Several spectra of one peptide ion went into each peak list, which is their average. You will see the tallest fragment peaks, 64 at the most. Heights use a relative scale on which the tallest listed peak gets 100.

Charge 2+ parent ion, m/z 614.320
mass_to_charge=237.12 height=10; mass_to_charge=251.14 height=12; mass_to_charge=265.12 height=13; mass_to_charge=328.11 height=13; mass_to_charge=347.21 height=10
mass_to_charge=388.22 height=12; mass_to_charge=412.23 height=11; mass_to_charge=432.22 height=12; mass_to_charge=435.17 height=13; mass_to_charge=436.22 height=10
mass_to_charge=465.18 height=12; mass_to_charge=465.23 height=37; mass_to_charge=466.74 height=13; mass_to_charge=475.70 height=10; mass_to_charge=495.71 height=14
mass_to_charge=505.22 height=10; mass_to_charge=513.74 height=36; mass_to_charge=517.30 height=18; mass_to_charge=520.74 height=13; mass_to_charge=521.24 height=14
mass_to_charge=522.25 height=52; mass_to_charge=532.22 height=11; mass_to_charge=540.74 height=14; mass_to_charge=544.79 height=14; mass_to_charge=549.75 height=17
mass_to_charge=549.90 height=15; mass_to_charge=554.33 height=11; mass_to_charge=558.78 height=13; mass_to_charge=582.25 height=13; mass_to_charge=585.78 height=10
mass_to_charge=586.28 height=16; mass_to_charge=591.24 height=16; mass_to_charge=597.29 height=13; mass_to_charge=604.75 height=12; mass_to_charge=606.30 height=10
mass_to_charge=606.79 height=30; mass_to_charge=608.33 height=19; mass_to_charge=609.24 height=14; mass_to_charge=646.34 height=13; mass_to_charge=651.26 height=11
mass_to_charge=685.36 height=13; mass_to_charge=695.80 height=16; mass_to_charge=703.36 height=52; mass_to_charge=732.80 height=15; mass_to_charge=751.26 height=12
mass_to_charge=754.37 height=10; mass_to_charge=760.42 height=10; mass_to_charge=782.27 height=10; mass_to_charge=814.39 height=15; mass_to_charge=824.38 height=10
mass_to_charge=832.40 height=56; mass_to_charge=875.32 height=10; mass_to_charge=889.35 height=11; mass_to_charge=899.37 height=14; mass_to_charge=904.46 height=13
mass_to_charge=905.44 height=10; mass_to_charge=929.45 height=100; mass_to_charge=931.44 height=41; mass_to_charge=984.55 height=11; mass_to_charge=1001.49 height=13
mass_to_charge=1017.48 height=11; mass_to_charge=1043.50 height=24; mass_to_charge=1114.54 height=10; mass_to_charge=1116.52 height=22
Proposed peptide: LANPEGEVATAR (prob. 0.99)
Mods: none; Theoretical neutral mass: 1226.6255 Da; Explained intensity: 38%; Residues the ladder does not order: V8-R12
Annotated peaks:
| m/z | ion |
|---|---|
| 517.30 | y5 |
| 646.34 | y6 +E |
| 703.36 | y7 +G |
| 832.40 | y8 +E |
| 929.45 | y9 +P |
| 465.23 | y9++ |
| 1043.50 | y10 +N |
| 522.25 | y10++ |
| 1114.54 | y11 +A |
| 685.36 | y7-H2O |
| 814.39 | y8-H2O |
| 513.74 | y10-NH3++ |

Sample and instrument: Sample from Zea mays. How were the ions fragmented? By CID.